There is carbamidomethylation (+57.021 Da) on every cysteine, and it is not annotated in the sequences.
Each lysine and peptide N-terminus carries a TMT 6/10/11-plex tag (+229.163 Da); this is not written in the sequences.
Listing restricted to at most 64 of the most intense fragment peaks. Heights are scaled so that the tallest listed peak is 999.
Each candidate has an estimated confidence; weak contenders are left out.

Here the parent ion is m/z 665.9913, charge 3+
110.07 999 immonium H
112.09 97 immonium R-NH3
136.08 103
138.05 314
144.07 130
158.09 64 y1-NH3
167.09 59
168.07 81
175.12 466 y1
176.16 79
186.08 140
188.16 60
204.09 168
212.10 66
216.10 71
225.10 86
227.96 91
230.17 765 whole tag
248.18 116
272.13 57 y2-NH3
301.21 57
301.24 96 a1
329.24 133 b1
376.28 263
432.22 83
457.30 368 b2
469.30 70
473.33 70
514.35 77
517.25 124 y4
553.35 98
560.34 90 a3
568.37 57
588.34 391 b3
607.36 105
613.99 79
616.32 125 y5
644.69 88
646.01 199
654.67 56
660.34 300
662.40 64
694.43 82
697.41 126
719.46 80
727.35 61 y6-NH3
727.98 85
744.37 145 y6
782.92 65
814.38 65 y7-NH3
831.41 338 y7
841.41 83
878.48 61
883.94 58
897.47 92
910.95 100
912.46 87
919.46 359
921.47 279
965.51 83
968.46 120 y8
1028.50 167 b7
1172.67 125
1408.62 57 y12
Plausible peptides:
1. VQMPNNDHSQVNNNR - 99%
Modified residues: only the fixed ones | Formula: C77[13C]4H131N28[15N]O28S | Monoisotopic mass: 1994.9544 Da | Intensity explained: 49% | Backbone bonds with an ion: 9 of 14 | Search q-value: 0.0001 | Order taken from the database: P4-D7

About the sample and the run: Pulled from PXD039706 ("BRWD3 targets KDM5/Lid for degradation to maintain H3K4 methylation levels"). The sample was taken from Drosophila melanogaster. Recorded for this sample: material: embryos; time: 18-24 h after egg laying; extract: anti-HA immunoprecipitation; mixed conditions: BRWD3-HA IP and Oregon-R control IP, 3 replicates each. Proteins were cut into peptides with trypsin. Spectra from Orbitrap Fusion, fragmentation method HCD.